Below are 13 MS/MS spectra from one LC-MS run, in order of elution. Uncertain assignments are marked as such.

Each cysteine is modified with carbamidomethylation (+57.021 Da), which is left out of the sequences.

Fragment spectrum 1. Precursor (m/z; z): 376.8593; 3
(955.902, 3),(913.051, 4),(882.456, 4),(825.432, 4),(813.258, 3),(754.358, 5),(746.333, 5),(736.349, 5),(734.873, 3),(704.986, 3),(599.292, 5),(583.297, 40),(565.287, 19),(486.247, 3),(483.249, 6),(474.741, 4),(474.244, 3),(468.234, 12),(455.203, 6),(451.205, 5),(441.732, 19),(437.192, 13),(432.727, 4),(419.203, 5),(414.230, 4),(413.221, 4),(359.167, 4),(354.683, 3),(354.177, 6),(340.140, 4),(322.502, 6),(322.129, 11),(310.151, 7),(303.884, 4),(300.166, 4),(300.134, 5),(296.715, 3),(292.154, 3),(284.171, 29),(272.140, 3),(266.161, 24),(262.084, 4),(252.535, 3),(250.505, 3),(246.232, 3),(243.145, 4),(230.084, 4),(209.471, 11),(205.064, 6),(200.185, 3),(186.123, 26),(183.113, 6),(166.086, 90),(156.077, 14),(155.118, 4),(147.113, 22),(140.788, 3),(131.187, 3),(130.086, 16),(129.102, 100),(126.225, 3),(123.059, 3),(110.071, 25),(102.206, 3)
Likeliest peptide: VM[+15.9949]GGGKPW[+15.9949]HK
Conf.: fair, 75%
Measured neutral mass: 1127.556 Da
Marked peaks: immonium H 110.071; y1-H2O 129.102; y1-NH3 130.086; y1 147.113; b2-CH4SO 183.113; GGK internal 243.145; M[+15.9949]GG internal 262.084; y2-H2O 266.161; y2 284.171; y4++ 292.154; GGGK internal 300.166; b5-CH4SO 354.177; y7++ 413.221; PW[+15.9949]H internal 437.192; y8++ 441.732; y3-H2O 468.234; y3 486.247; y4-H2O 565.287; y4 583.297; y7 825.432; y8 882.456

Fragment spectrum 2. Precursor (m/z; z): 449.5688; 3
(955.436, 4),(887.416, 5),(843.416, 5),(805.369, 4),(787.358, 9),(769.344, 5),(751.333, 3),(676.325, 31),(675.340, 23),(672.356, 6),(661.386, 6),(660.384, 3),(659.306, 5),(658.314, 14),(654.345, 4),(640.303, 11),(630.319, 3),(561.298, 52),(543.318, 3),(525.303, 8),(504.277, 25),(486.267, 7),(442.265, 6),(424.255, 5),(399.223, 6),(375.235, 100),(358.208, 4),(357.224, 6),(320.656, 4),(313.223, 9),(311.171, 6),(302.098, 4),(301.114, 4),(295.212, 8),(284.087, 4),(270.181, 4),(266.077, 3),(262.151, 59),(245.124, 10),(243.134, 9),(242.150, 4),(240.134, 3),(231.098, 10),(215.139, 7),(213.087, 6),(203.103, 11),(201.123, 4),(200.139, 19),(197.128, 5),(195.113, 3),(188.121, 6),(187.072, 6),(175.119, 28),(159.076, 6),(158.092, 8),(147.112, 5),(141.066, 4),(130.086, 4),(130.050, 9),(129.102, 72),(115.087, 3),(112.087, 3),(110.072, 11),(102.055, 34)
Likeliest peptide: AKLQ[+0.9840]TENGELSR
Conf.: firm, 98%
Intensity explained: 70% | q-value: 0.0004 | Protein match: Myosin-7 (MYH7, P12883) | Position in protein: 1278-1289 | Measured neutral mass: 1345.685 Da
Marked peaks: immonium E 102.055; immonium R-NH3 112.087; y1-NH3 158.092; GE-CO internal 159.076; y1 175.119; GE internal 187.072; y3++ 188.121; b2 200.139; LS internal 201.123; Q[+0.9840]T-CO internal 203.103; Q[+0.9840]T-H2O internal 213.087; LQ[+0.9840]-CO internal 215.139; Q[+0.9840]T internal 231.098; LQ[+0.9840] internal 243.134; y2-NH3 245.124; y2 262.151; b3-H2O 295.212; ENG internal 301.114; b3 313.223; y3-H2O 357.224; y3-NH3 358.208; y3 375.235; b4-H2O 424.255; b4 442.265; y4-H2O 486.267; y4 504.277; b5-H2O 525.303; b5 543.318; y5 561.298; b6-H2O 654.345; y6-NH3 658.314; b6 672.356; y6 675.340; y7-NH3 787.358; b8 843.416; y8-H2O 887.416; b9-NH3 955.436

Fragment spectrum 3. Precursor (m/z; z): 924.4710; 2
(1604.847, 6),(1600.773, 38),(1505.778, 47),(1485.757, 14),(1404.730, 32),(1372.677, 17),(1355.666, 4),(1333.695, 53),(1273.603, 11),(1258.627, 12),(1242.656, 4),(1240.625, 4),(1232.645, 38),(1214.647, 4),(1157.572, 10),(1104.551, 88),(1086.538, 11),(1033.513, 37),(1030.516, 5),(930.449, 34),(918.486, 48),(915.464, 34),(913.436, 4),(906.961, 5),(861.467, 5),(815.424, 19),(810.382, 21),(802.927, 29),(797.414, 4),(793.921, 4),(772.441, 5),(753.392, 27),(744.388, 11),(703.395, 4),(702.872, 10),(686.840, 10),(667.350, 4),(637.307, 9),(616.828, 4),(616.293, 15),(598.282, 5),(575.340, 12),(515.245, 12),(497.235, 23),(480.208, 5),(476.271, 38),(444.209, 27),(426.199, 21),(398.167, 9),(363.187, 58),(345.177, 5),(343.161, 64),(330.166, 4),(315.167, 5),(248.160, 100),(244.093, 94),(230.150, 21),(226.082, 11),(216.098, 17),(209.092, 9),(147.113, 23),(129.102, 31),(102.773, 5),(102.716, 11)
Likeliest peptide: N[+0.9840]QVTATKADGGTQVIDTK
Conf.: good, 85%
Close rivals: NQ[+0.9840]VTATKADGGTQVIDTK (speculative, 15%)
Intensity explained: 92% | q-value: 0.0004 | Protein match: Dihydrolipoyl dehydrogenase, mitochondrial (DLD, P09622) | Position in protein: 160-177 | Measured neutral mass: 1846.927 Da
Marked peaks for the leading candidate: y1-H2O 129.102; y1 147.113; a2 216.098; b2-H2O 226.082; y2-H2O 230.150; b2 244.093; y2 248.160; a3 315.167; IDT internal 330.166; b3 343.161; y3-H2O 345.177; y3 363.187; b4-H2O 426.199; b4 444.209; y4 476.271; b5-H2O 497.235; b5 515.245; y5 575.340; b6-H2O 598.282; b6 616.293; y12++ 616.828; b13++ 637.307; y13++ 667.350; b14++ 686.840; y14++ 702.872; y6 703.395; b7 744.388; y15++ 753.392; y16-H2O++ 793.921; b8-H2O 797.414; y16++ 802.927; b8 815.424; y8 861.467; parent-H2O++ 915.464; y9 918.486; b9 930.449; y10 1033.513; y11-H2O 1086.538; y11 1104.551; y12-H2O 1214.647; y12 1232.645; b13 1273.603; y13 1333.695; b14 1372.677; y14 1404.730; b15 1485.757; y15 1505.778; b16 1600.773; y16 1604.847

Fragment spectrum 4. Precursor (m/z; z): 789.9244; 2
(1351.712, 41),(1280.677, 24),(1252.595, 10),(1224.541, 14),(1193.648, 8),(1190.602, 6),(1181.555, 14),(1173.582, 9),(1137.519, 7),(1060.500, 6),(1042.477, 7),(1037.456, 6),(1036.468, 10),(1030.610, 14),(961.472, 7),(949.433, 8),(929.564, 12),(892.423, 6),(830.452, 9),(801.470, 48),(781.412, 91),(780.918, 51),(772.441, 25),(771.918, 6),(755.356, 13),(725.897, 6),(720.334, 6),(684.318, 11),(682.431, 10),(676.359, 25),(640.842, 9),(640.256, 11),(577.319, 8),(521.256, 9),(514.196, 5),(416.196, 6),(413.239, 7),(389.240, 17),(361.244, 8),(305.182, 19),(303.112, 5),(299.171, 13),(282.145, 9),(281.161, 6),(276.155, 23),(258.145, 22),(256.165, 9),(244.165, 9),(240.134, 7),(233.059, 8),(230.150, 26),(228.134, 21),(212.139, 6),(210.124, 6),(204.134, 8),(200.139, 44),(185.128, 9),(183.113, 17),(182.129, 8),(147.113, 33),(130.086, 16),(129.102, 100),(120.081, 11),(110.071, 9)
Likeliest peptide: QVASM[+31.9898]TKPTTIIEK
Conf.: good, 90%
Intensity explained: 68% | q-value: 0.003 | Protein match: Fatty acid-binding protein, heart (FABP3, P05413) | Position in protein: 32-45 | Measured neutral mass: 1577.834 Da
Marked peaks: y1-H2O 129.102; y1-NH3 130.086; y1 147.113; a2 200.139; b2-H2O 210.124; TK-H2O internal 212.139; b2 228.134; TK internal 230.150; y2-H2O 258.145; y2 276.155; b3-H2O 281.161; b3-NH3 282.145; b3 299.171; y3 389.240; PTTI internal 413.239; y11++ 640.842; y12++ 676.359; y13++ 725.897; parent-H2O++ 780.918; parent-NH3++ 781.412; y7 801.470; y8 929.564; y9 1030.610; b10-NH3 1060.500; b11-NH3 1173.582; b11 1190.602; y10 1193.648; y11 1280.677; y12 1351.712

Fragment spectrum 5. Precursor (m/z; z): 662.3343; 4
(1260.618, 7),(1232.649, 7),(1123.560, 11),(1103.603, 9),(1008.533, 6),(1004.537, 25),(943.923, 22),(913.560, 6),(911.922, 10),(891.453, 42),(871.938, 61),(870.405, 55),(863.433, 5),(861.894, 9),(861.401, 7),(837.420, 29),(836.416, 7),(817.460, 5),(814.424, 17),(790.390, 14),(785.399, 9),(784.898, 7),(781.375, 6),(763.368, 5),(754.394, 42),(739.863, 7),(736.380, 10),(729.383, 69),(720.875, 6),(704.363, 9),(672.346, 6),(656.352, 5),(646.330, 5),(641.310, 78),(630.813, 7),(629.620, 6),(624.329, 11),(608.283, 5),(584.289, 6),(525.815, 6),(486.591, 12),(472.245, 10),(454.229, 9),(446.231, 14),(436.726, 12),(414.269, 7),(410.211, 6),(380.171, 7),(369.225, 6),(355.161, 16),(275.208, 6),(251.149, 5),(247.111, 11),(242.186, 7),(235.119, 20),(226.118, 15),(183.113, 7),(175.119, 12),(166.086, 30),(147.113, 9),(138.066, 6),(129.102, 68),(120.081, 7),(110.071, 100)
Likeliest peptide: HPYKM[+15.9949]NLASEPQEVLHIGSAHNR selected as M+2
Conf.: firm, 99%
Intensity explained: 53% | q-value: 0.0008 | Protein match: PDZ and LIM domain protein 1 (PDLIM1, O00151) | Position in protein: 100-122 | Measured neutral mass: 2645.308 Da (M+2 peak)
Marked peaks: immonium H 110.071; y1 175.119; PQ internal 226.118; b2 235.119; LH internal 251.149; EPQ internal 355.161; b3-H2O 380.171; y8++ 446.231; PQEV internal 454.229; y13+++ 486.591; y5 584.289; y6 641.310; y12-NH3++ 672.346; y13-NH3++ 720.875; y13++ 729.383; y7-H2O 736.380; y7 754.394; y14-H2O++ 784.898; y14-H2O++ iso1 785.399; y22+++ 836.416; y15++ 837.420; y8 891.453; y9 1004.537; y10 1103.603; y11 1232.649

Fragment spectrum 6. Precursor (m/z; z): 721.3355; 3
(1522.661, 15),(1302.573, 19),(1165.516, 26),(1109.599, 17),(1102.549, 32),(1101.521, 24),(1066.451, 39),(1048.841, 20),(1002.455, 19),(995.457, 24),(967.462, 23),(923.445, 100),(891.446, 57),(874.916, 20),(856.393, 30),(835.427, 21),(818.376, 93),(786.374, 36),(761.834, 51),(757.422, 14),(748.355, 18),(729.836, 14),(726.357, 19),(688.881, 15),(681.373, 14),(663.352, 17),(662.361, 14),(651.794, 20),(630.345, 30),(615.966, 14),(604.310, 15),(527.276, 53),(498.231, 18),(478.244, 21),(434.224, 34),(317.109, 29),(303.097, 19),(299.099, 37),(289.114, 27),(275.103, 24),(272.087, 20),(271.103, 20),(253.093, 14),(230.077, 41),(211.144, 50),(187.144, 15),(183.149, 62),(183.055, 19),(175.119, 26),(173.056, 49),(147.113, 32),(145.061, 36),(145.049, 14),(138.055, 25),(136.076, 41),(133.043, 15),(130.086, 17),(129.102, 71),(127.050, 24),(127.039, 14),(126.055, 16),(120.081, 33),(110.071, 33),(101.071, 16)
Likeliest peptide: N[+0.9840]GGSPIIGYHVEM[+15.9949]CPVGTEK
Conf.: good, 95%
Intensity explained: 63% | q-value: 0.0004 | Protein match: Titin (TTN, Q8WZ42) | Position in protein: 15238-15257 | Measured neutral mass: 2160.985 Da
Marked peaks: immonium H 110.071; y1-H2O 129.102; y1-NH3 130.086; immonium C(cam) 133.043; immonium Y 136.076; a2 145.061; y1 147.113; b2 173.056; PI-CO internal 183.149; PI internal 211.144; b3 230.077; a4 289.114; b4-H2O 299.099; b4 317.109; y4 434.224; y6 630.345; y11++ 651.794; PIIGYH internal 681.373; y13-CH4SO++ 729.836; y13++ 761.834; y14-CH4SO++ 786.374; y14++ 818.376; y15++ 874.916; y16-CH4SO++ 891.446; y16++ 923.445; y9-CH4SO 1002.455; y9 1066.451; y10-CH4SO 1101.521; y10 1165.516; y11 1302.573; y13 1522.661

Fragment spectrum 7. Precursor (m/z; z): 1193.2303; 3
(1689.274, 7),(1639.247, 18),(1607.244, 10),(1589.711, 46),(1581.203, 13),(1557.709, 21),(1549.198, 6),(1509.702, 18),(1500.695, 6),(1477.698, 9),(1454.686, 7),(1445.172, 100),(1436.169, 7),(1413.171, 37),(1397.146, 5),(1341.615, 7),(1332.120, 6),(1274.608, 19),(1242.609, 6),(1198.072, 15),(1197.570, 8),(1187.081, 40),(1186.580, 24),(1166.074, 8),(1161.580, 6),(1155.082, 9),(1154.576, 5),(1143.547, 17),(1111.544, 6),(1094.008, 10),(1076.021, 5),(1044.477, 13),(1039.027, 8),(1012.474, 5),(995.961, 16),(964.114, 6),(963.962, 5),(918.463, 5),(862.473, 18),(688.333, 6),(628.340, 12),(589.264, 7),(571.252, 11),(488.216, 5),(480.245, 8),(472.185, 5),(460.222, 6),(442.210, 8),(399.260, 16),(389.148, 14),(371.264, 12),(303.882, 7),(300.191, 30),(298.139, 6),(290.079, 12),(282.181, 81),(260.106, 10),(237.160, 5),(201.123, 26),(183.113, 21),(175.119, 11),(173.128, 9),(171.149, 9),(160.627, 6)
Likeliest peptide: VTVVCEPEDYVVVSTEM[+15.9949]QSSESKDTSLETRR selected as M+1
Conf.: good, 90%
Intensity explained: 71% | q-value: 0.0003 | Protein match: Bifunctional purine biosynthesis protein ATIC (ATIC, P31939) | Position in protein: 142-172 | Measured neutral mass: 3576.669 Da (M+1 peak)
Marked peaks: a2 173.128; y1 175.119; b2-H2O 183.113; b2 201.123; VC internal 260.106; b3-H2O 282.181; CE internal 290.079; b3 300.191; a4 371.264; VCE internal 389.148; b4 399.260; TVVC internal 460.222; y8-H2O++ 480.245; VVCE internal 488.216; b6 688.333; y7 862.473; y18-CH4SO++ 1012.474; y18++ 1044.477; y19++ 1094.008; y20-CH4SO++ 1111.544; y20++ 1143.547; y22-CH4SO++ 1242.609; y22++ 1274.608; y23++ 1332.120; y25-CH4SO++ 1413.171; y25-H2O++ 1436.169; y25++ 1445.172; y26-CH4SO++ 1477.698; y26-H2O++ 1500.695; y26++ 1509.702; y27-CH4SO++ 1557.709; y27-NH3++ 1581.203; y27++ 1589.711; y28-CH4SO++ 1607.244; y28++ 1639.247

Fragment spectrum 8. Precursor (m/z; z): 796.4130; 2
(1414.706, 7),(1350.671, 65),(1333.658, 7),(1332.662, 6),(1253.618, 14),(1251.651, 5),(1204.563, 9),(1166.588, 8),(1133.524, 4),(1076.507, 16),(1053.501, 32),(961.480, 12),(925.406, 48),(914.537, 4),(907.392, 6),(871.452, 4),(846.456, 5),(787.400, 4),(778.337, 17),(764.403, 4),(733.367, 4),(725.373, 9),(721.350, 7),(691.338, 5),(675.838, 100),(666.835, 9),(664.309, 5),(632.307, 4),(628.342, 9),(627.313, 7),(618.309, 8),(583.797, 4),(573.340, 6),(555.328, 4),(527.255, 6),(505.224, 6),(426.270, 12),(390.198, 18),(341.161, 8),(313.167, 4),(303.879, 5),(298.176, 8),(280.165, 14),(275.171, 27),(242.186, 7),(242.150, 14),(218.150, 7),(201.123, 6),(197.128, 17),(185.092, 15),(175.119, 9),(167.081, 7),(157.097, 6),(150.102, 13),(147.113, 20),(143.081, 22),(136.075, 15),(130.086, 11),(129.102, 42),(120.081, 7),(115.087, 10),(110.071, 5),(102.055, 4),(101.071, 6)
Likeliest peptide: AAVPSIKFCLDN[+0.9840]GAK
Conf.: firm, 99%
Intensity explained: 79% | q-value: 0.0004 | Protein match: Phosphoglycerate kinase 1 (PGK1, P00558) | Position in protein: 42-56 | Measured neutral mass: 1590.811 Da
Marked peaks: a2 115.087; immonium F 120.081; y1-H2O 129.102; y1-NH3 130.086; b2 143.081; y1 147.113; PS-CO internal 157.097; PS-H2O internal 167.081; PS internal 185.092; VP internal 197.128; y2-NH3 201.123; y2 218.150; b3 242.150; IK internal 242.186; y3 275.171; PSI-H2O internal 280.165; PSI internal 298.176; y4 390.198; PSIK internal 426.270; y5 505.224; y9++ 527.255; PSIKF internal 573.340; y10++ 583.797; y6 618.309; y11++ 627.313; y12-H2O++ 666.835; y12++ 675.838; y13++ 725.373; PSIKFC internal 733.367; y7 778.337; parent-H2O++ 787.400; y8-H2O 907.392; y8 925.406; y9 1053.501; y10 1166.588; y11 1253.618; y12-H2O 1332.662; y12-H2O iso1 1333.658; y12 1350.671

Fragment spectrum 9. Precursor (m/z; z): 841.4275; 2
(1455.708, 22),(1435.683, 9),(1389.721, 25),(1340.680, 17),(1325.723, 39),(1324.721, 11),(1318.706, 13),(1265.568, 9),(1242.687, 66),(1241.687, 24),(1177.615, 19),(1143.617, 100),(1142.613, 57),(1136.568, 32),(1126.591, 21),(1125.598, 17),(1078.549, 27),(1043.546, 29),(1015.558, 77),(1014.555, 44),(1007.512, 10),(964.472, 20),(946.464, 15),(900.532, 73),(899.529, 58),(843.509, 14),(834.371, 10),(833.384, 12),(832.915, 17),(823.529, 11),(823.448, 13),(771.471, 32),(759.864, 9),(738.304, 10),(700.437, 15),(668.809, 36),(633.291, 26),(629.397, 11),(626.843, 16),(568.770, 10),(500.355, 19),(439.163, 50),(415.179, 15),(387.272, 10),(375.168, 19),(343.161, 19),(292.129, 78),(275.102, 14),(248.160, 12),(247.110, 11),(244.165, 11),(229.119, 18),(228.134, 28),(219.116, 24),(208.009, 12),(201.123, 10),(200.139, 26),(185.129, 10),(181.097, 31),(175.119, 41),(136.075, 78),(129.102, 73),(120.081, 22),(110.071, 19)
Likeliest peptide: YQM[+15.9949]VQDGAAAELLVR selected as M+2
Conf.: firm, 99%
Intensity explained: 55% | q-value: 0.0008 | Protein match: Obscurin (OBSCN, Q5VST9) | Position in protein: 4024-4038 | Measured neutral mass: 1680.840 Da (M+2 peak)
Marked peaks: immonium Y 136.075; y1 175.119; b2-NH3 275.102; b2 292.129; VQD internal 343.161; b3-CH4SO 375.168; y3 387.272; b3 439.163; y4 500.355; y5 629.397; y6 700.437; y7 771.471; y9 899.529; y9 iso1 900.532; y10 1014.555; y10 iso1 1015.558; y11-NH3 1125.598; y11 1142.613; y11 iso1 1143.617; y12 1241.687; y12 iso1 1242.687; y13-CH4SO 1324.721; y13-CH4SO iso1 1325.723

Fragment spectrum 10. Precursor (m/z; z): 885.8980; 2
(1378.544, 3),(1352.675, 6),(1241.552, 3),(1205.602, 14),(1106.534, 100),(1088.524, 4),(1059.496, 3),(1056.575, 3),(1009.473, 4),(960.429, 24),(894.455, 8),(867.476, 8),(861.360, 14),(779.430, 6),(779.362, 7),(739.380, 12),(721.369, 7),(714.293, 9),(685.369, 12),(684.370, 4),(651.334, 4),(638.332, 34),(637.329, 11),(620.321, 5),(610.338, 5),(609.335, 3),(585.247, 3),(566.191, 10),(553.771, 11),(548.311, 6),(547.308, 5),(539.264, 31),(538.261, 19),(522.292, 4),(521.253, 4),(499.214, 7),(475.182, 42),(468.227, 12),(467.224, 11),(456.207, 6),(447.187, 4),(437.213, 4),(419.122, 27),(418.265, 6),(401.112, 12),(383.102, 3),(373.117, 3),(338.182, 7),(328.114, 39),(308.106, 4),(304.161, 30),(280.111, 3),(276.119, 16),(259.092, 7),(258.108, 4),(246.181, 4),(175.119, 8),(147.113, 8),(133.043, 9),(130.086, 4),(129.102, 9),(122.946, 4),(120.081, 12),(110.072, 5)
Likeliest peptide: [+27.9949]-TECFVPDDKEEFVK
Conf.: good, 85%
Intensity explained: 45% | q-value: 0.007 | Protein match: Myosin-6 (MYH6, P13533) | Position in protein: 35-48 | Measured neutral mass: 1769.781 Da
Marked peaks: immonium F 120.081; y1-H2O 129.102; y1-NH3 130.086; immonium C(cam) 133.043; y1 147.113; y2 246.181; b2 259.092; PDD internal 328.114; b3-H2O 401.112; b3 419.122; PDDK internal 456.207; y4 522.292; y9++ 553.771; b4 566.191; PDDKE internal 585.247; y5 651.334; PDDKEE internal 714.293; y6 779.430; y7 894.455; y8 1009.473; y9-H2O 1088.524; y9 1106.534; y10 1205.602; y11 1352.675; b11 1378.544

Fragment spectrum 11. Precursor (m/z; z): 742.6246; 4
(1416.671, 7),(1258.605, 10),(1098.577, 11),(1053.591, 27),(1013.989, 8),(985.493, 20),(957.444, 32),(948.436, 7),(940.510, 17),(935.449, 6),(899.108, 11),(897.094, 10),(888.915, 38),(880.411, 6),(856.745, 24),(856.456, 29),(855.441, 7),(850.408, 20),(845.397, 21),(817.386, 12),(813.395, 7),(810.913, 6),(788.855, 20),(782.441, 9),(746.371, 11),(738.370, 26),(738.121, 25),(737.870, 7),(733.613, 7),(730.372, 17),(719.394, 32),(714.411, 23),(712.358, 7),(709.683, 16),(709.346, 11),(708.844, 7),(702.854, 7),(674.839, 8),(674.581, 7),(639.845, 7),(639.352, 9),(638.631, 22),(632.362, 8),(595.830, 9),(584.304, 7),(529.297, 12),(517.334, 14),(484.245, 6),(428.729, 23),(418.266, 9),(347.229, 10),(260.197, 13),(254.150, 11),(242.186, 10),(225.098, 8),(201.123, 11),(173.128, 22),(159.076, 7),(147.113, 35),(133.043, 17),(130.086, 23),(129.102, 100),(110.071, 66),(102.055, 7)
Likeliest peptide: ASLKENSPLLHSICSACLEHSDVASLK selected as M+1
Conf.: firm, 99%
Intensity explained: 87% | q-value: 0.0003 | Protein match: Catenin alpha-3 (CTNNA3, Q9UI47) | Position in protein: 209-235 | Measured neutral mass: 2966.469 Da (M+1 peak)
Marked peaks: immonium E 102.055; immonium H 110.071; y1-H2O 129.102; y1-NH3 130.086; immonium C(cam) 133.043; y1 147.113; b2 159.076; y4-NH3++ 201.123; HS internal 225.098; y2-H2O 242.186; b3-H2O 254.150; y2 260.197; y3 347.229; y4 418.266; y8++ 428.729; y9-H2O++ 484.245; y5 517.334; b5 529.297; b11++ 595.830; y6 632.362; y17+++ 638.631; b12++ 639.352; y24++++ 674.581; y24++++ iso1 674.839; y25++++ 702.854; y13++ 708.844; y13++ iso1 709.346; b7-H2O 712.358; y7 719.394; b7 730.372; parent-H2O++++ 737.870; parent-NH3++++ 738.121; parent-NH3++++ iso1 738.370; y20+++ 746.371; y14++ 788.855; b15-NH3++ 810.913; y22+++ 813.395; b22+++ 817.386; y15++ 845.397; b23+++ 850.408; y8 856.456; y16-NH3++ 880.411; y16++ 888.915; y24+++ 899.108; b9 940.510; y17-H2O++ 948.436; y17++ 957.444; y9 985.493; y18++ 1013.989; b10 1053.591; y10 1098.577; y11 1258.605; y13 1416.671

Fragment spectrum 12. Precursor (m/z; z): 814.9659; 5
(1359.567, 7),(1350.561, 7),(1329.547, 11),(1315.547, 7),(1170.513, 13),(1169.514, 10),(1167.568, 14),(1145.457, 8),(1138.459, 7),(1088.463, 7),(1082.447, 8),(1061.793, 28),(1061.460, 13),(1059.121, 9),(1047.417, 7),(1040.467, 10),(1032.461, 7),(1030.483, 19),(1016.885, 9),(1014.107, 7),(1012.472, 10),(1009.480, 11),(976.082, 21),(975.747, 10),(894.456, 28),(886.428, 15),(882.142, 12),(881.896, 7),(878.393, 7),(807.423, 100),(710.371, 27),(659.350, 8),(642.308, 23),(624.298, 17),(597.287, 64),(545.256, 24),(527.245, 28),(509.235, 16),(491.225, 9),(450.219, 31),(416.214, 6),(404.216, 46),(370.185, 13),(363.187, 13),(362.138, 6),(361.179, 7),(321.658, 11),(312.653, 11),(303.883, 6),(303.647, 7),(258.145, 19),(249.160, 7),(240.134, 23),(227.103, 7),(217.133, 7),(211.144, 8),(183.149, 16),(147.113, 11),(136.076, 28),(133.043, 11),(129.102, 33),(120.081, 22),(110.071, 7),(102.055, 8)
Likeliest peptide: EKGTEPPFSGIYLNNKEAGM[+15.9949]YHCVCCDSPLFSSEK selected as M+3
Conf.: good, 90%
Intensity explained: 80% | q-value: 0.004 | Protein match: Methionine-R-sulfoxide reductase B2, mitochondrial (MSRB2, Q9Y3D2) | Position in protein: 68-102 | Measured neutral mass: 4069.793 Da (M+3 peak)
Marked peaks: a1 102.055; immonium H 110.071; immonium F 120.081; y1-H2O 129.102; immonium C(cam) 133.043; immonium Y 136.076; y1 147.113; PL-CO internal 183.149; PL internal 211.144; EP internal 227.103; b2-H2O 240.134; b2 258.145; b6-H2O++ 312.653; b6++ 321.658; b7-H2O++ 361.179; y3 363.187; b7++ 370.185; y7++ 404.216; b4 416.214; y4 450.219; b5-H2O 527.245; b5 545.256; y5 597.287; b6-H2O 624.298; b6 642.308; y6 710.371; y7 807.423; b8 886.428; y8 894.456; y24+++ 975.747; y24+++ iso1 976.082; y9 1009.480; b10-H2O 1012.472; b10 1030.483; y27+++ 1061.460; y27+++ iso1 1061.793; y10 1169.514; y10 iso1 1170.513; y11 1329.547

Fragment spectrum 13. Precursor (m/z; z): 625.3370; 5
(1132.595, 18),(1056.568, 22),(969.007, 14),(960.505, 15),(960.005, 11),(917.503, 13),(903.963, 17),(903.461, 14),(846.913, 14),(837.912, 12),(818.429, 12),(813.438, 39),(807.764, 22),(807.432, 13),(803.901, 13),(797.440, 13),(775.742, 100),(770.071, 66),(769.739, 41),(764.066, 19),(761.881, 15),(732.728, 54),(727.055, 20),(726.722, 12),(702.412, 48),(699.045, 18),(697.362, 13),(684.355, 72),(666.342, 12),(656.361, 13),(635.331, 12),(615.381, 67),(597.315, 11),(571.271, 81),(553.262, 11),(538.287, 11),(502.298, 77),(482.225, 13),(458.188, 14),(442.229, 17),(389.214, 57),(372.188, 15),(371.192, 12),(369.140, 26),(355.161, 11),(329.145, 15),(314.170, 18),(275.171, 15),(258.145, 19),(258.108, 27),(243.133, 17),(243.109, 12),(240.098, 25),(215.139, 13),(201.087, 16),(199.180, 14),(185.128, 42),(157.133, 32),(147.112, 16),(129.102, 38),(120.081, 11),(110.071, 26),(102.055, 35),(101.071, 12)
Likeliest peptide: LAEQELIETSERVQLLHSQNTSLINQK selected as M+1
Conf.: firm, 99%
Intensity explained: 71% | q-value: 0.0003 | Measured neutral mass: 3121.649 Da (M+1 peak)
Marked peaks: immonium Q 101.071; immonium E 102.055; immonium H 110.071; y1-H2O 129.102; y1 147.112; a2 157.133; b2 185.128; AE internal 201.087; EL-CO internal 215.139; EQ-H2O internal 240.098; QN internal 243.109; EL internal 243.133; EQ internal 258.108; y2-NH3 258.145; y2 275.171; b3 314.170; AEQ internal 329.145; QEL internal 371.192; y3-NH3 372.188; y3 389.214; b4 442.229; AEQE internal 458.188; y4 502.298; b5-H2O 553.262; b5 571.271; y5 615.381; y11++ 635.331; a6 656.361; b6-H2O 666.342; b6 684.355; y18+++ 699.045; y6 702.412; y19+++ 732.728; y20+++ 775.742; b7 797.440; y21+++ 813.438; y8 917.503; y10 1132.595

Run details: Organism(s): Homo sapiens. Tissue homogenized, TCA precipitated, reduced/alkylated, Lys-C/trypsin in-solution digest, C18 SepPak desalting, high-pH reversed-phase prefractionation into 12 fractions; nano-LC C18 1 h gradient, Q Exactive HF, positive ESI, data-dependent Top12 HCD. Recorded for this sample: material: right atrium biopsy; clinical group: mitral valve regurgitation; fraction: 1. Protease: trypsin. Tandem mass spectra were obtained by HCD.